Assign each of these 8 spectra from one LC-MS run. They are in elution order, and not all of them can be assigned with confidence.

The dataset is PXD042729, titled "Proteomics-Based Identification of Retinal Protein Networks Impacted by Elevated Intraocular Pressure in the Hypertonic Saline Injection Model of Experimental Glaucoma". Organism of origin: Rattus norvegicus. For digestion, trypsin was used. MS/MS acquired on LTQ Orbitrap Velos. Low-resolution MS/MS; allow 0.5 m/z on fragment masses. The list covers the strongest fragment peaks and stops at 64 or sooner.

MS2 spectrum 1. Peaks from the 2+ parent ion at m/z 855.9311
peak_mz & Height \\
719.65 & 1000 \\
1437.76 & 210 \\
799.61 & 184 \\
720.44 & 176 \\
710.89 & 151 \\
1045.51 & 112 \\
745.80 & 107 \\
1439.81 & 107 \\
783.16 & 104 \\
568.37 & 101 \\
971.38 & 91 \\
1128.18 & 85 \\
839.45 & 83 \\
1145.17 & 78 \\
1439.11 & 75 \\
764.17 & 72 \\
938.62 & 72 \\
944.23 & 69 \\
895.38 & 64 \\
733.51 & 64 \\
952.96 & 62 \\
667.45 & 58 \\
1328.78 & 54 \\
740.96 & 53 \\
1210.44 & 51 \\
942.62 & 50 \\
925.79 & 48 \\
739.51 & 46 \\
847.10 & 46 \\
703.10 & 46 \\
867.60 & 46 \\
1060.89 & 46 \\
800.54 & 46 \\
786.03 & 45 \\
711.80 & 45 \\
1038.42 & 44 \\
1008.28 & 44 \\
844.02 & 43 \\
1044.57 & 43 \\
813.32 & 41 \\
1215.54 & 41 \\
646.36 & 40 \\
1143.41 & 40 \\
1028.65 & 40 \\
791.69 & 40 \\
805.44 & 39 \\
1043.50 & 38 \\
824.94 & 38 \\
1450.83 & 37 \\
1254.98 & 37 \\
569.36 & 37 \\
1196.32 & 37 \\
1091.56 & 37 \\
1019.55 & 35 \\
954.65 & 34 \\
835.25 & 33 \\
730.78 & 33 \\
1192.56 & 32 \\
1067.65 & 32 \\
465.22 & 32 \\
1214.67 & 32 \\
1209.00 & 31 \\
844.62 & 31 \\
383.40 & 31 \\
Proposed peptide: IC(+57.02)PSDTVAEAVANHVK (high)
Mods: carbamidomethylation on C2; Monoisotopic mass: 1709.8407 Da; Bond coverage: 9 of 15; Measured neutral mass: 1709.848 Da
Assignments: {"y3 +HVK": 383.40, "y5 +AN": 568.37, "y6 +V": 667.45, "y8 +EA": 867.60, "y9 +A": 938.62, "y14": 1437.76, "y14(2+)": 719.65, "y15(2+) +C(+57.02)": 799.61, "b10": 1044.57, "b12 +VA": 1214.67, "b13 +N": 1328.78, "b15(2+) +HV": 783.16, "y10-H2O": 1019.55, "a6": 646.36, "precursor-H2O(2+)": 847.10, "y5 M+1": 569.36}

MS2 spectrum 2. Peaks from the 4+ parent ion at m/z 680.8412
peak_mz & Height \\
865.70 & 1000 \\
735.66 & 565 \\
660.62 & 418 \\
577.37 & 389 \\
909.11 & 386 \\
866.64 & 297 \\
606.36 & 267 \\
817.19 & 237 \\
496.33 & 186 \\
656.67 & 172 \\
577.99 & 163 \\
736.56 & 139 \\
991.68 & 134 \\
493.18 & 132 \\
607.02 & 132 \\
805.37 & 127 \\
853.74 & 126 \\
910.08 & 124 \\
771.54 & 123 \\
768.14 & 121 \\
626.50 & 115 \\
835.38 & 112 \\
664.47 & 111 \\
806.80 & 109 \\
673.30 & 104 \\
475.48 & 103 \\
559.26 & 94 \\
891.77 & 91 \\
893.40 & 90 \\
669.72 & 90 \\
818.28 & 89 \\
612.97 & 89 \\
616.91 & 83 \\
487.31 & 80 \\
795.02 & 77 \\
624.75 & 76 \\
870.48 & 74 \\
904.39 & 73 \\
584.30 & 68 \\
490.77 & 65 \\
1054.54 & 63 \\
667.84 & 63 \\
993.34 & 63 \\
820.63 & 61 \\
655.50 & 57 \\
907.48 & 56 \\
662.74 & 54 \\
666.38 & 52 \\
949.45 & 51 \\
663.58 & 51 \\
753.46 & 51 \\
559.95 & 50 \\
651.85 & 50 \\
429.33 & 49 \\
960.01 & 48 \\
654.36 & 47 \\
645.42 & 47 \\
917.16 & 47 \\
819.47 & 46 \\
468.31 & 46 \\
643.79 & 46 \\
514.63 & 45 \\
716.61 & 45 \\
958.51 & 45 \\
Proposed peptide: SYKGGPGSAVSPYPSFNPSSDVAALHK (fairly high)
Mods: none; Monoisotopic mass: 2719.3242 Da; Bond coverage: 8 of 26; From protein: Annexin A1 (Anxa1, P07150); Measured neutral mass: 2719.336 Da
Assignments: {"y4": 468.31, "y7 +DVA": 753.46, "y14(2+)": 735.66, "y15(2+) +Y": 817.19, "y16(2+) +P": 865.70, "y16(3+)": 577.37, "y17(2+) +S": 909.11, "y18(2+) +V": 958.51, "b5": 493.18, "b9": 805.37, "b10 +V": 904.39, "b11(2+) +S": 496.33, "b13(2+) +PY": 626.50}

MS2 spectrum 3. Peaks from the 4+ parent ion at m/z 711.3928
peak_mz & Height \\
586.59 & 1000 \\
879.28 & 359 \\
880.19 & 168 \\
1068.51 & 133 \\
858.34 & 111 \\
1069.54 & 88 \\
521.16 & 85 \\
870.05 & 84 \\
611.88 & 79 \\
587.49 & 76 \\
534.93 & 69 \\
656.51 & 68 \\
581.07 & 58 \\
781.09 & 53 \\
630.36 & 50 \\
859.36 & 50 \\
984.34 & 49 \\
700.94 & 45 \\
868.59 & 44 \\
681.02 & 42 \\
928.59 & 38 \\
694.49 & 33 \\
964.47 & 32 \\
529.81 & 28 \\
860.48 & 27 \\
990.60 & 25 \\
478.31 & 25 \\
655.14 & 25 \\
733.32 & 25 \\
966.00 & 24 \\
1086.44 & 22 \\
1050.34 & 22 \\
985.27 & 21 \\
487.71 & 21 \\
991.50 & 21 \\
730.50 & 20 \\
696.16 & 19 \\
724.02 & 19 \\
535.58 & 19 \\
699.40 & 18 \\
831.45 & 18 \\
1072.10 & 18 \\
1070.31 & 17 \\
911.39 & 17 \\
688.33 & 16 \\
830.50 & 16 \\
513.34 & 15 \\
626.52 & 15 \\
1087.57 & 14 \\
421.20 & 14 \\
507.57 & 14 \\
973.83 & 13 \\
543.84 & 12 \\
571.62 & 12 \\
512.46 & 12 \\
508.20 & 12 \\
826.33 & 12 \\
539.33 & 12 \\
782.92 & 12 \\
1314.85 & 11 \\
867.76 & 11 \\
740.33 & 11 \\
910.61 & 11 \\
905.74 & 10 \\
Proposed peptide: EIYFHGEPIPVTVTVTNNTEKVVKK (high)
Mods: none; Monoisotopic mass: 2841.5276 Da; Bond coverage: 5 of 24; Measured neutral mass: 2841.542 Da
Assignments: {"y11(2+)": 630.36, "y12(2+) +T": 681.02, "y14(2+) +TV": 781.09, "y14(3+)": 521.16, "y16(2+) +PV": 879.28, "y16(3+)": 586.59, "y18(2+) +PI": 984.34, "y18(3+)": 656.51, "b9": 1086.44, "y8-NH3": 928.59, "y16-H2O(2+)": 870.05, "b7-H2O": 858.34, "b7-H2O M+1": 859.36, "b9 M+1": 1087.57}

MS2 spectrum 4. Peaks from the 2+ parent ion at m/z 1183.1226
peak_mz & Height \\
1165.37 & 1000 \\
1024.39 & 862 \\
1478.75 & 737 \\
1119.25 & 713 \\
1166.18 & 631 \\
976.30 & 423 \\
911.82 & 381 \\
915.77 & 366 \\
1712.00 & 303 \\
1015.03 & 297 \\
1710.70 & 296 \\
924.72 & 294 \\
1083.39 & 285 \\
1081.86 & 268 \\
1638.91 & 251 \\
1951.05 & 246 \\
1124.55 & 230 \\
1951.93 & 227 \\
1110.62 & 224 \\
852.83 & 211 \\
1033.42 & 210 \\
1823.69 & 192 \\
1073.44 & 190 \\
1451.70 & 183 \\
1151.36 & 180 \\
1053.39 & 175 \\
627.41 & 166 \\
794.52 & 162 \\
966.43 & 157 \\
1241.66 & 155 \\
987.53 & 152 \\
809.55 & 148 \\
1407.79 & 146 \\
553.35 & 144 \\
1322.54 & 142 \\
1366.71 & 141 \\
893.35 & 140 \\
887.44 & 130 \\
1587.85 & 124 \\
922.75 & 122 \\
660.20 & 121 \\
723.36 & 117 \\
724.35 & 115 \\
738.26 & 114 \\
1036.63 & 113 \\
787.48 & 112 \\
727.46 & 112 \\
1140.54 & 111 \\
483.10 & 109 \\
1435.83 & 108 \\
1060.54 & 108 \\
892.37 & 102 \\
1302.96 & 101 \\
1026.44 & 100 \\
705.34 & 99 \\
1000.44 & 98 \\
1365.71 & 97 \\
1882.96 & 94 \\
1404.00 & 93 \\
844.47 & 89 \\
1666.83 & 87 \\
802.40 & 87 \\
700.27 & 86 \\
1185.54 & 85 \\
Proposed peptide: ISIFGHSMGGHGALIC(+57.02)ALKNPGK (high)
Mods: carbamidomethylation on C16; Monoisotopic mass: 2364.2195 Da; Bond coverage: 10 of 22; From protein: S-formylglutathione hydrolase (Esd, B0BNE5); Measured neutral mass: 2364.231 Da
Assignments: {"y7": 727.46, "y8 +C(+57.02)": 887.44, "y9 +I": 1000.44, "y12 +GAL": 1241.66, "y14 +GH": 1435.83, "y18(2+)": 924.72, "y20(2+) +FG": 1026.44, "b10": 987.53, "b11 +H": 1124.55, "b14 +GAL": 1365.71, "b15 +I": 1478.75, "b16 +C(+57.02)": 1638.91, "b18(2+) +AL": 911.82, "b19 +K": 1951.05, "b19(2+)": 976.30, "y18-H2O(2+)": 915.77, "a6": 627.41, "b19 M+1": 1951.93}

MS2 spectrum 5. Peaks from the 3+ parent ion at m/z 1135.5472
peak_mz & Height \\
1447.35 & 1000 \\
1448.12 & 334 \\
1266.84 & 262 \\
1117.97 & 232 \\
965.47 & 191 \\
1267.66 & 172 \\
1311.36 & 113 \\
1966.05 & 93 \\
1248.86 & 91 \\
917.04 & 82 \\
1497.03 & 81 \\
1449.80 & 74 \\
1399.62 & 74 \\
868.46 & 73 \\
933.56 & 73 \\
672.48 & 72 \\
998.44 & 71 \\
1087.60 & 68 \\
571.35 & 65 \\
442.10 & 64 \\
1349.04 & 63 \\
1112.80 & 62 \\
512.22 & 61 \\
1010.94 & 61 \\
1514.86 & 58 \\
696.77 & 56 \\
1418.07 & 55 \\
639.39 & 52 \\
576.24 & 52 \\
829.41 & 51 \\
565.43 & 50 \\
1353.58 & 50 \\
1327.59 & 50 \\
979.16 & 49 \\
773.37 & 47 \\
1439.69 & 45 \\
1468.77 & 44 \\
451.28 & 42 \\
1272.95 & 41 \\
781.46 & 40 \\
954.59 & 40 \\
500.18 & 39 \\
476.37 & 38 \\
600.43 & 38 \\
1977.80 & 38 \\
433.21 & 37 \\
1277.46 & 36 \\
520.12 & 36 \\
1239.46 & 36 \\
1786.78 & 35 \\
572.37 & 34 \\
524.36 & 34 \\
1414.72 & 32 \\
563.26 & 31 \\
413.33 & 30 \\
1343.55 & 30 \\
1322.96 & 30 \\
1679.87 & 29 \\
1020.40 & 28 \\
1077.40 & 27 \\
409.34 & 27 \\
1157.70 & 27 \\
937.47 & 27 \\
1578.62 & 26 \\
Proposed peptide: LGIEVPTYSPNSSQVYNDIC(+57.02)ERPVDSTHAR (fairly high)
Mods: carbamidomethylation on C20; Monoisotopic mass: 3403.6103 Da; Bond coverage: 7 of 29; From protein: Isoform 2 of C-terminal-binding protein 2 (Ctbp2, Q9EQH5-2); Measured neutral mass: 3403.620 Da
Assignments: {"y5": 571.35, "y15(2+)": 917.04, "y19(2+)": 1117.97, "y22(2+) +SPN": 1266.84, "y25(2+) +PTY": 1447.35, "y25(3+)": 965.47, "y26(2+) +V": 1497.03, "b4": 413.33, "b5 +V": 512.22, "b16(2+)": 868.46}

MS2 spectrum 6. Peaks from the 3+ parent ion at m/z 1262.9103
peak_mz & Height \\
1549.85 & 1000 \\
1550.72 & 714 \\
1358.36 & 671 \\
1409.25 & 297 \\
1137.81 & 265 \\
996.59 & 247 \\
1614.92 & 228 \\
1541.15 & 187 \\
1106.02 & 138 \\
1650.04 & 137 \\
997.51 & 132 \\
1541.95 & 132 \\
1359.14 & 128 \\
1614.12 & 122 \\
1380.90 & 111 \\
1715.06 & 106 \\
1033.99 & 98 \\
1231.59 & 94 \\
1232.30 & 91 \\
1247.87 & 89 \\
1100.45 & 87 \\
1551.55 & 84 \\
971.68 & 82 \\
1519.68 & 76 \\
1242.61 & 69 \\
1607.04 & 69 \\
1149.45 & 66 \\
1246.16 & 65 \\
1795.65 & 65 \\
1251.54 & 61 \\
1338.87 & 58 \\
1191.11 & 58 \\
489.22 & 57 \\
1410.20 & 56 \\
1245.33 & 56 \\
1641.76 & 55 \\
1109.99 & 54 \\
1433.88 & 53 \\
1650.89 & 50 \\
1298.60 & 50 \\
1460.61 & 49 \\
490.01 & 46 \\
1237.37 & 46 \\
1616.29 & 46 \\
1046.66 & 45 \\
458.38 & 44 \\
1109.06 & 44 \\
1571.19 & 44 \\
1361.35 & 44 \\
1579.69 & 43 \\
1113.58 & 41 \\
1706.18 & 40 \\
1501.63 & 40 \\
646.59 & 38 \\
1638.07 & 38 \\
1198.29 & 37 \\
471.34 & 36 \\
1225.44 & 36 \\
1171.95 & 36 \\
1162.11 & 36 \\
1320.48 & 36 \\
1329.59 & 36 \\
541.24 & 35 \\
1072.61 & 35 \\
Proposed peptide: C(+57.02)SLQAEPGQTPESQGGPAPEMDNLMDMLANTQGRR (fairly high)
Mods: carbamidomethylation on C1; Monoisotopic mass: 3785.6866 Da; Bond coverage: 11 of 34; From protein: Purkinje cell protein 2 (Pcp2, A0A8I5ZW35); Measured neutral mass: 3785.709 Da
Assignments: {"y8(2+)": 458.38, "y9 +M": 1046.66, "y17(2+)": 996.59, "y20(2+) +GPA": 1109.06, "y21(2+) +G": 1137.81, "y23(2+) +SQ": 1245.33, "y25(2+) +PE": 1358.36, "y29(2+)": 1549.85, "y30(2+) +E": 1614.12, "y31(2+) +A": 1650.04, "b4": 489.22, "b10": 1072.61, "b12 +PE": 1298.60, "b18": 1795.65, "b24(2+)": 1247.87, "b4-H2O": 471.34, "y29-NH3(2+) or y29-H2O(2+)": 1541.15}

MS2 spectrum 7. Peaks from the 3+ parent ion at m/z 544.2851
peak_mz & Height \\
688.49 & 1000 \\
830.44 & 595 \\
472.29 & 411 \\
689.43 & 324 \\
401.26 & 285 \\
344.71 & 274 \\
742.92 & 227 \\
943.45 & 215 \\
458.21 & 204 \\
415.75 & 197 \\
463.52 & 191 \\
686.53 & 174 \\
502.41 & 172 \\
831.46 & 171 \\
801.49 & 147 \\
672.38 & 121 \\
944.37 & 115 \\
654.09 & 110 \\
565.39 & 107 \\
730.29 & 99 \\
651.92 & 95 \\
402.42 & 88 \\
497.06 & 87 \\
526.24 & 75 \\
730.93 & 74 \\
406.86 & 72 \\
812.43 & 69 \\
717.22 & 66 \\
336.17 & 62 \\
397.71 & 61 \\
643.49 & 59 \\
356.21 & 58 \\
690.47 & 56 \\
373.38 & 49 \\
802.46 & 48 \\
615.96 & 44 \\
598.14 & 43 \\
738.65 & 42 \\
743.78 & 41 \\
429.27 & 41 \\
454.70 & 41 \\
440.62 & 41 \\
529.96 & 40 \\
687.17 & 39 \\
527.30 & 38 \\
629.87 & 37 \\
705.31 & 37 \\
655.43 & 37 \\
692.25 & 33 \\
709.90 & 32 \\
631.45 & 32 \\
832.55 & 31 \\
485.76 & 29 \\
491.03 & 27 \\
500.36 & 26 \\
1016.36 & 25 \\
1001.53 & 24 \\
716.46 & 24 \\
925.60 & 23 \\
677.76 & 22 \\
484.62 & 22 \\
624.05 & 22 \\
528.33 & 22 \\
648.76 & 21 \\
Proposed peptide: NGSSEGRITHGFQLK (low)
Measured neutral mass: 1629.833 Da
Assignments: {"y7": 830.44, "y7(2+)": 415.75, "y8 +I": 943.45, "y8(2+)": 472.29, "y11(2+) +EGR": 643.49, "y13(2+) +SS": 730.29, "b7": 688.49, "b7(2+)": 344.71, "b8 +I": 801.49, "b8(2+)": 401.26, "b13(2+)": 686.53, "b14(2+) +L": 742.92, "y8-H2O(2+)": 463.52, "b5-NH3 or b13(3+)": 458.21, "b7 M+1": 689.43, "b8 M+1": 802.46, "y7 M+1": 831.46, "y8 M+1": 944.37}

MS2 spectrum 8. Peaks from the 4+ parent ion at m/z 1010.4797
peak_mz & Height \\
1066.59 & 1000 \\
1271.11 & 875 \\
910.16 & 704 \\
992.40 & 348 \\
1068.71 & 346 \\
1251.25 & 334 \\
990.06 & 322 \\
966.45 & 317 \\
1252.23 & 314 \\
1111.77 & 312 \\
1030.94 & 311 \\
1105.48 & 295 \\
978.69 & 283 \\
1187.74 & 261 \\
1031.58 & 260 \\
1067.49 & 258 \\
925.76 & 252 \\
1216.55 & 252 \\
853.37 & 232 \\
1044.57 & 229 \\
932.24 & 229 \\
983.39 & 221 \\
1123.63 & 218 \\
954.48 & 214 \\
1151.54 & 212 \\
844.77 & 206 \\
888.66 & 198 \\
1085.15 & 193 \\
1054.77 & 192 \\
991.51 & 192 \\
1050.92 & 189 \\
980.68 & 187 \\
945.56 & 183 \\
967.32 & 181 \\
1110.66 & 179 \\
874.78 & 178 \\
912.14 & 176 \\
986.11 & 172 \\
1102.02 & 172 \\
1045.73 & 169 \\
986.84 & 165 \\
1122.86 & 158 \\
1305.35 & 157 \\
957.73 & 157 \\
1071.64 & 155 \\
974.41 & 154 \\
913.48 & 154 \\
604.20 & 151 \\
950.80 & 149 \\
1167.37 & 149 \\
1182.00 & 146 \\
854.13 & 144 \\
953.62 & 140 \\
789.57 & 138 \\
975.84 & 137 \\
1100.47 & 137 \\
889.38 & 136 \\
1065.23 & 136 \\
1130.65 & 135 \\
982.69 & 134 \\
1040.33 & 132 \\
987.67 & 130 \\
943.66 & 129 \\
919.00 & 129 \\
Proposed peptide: EVYGKEPWEC(+57.02)EEEELAEILQEELPDAEKYEINK (fairly high)
Mods: carbamidomethylation on C10; Monoisotopic mass: 4037.8616 Da; Bond coverage: 7 of 32; From protein: Phosphodiesterase (Pde6a, D3Z8C9); Measured neutral mass: 4037.890 Da
Assignments: {"y13(2+)": 789.57, "y15(2+) +LQ": 910.16, "y16(2+) +I": 966.45, "y17(2+) +E": 1030.94, "y18(2+) +A": 1066.59, "y20(2+) +EL": 1187.74, "y31(3+)": 1271.11, "b15(2+)": 954.48, "b16(2+) +A": 990.06, "b17(2+) +E": 1054.77, "b9-H2O": 1100.47}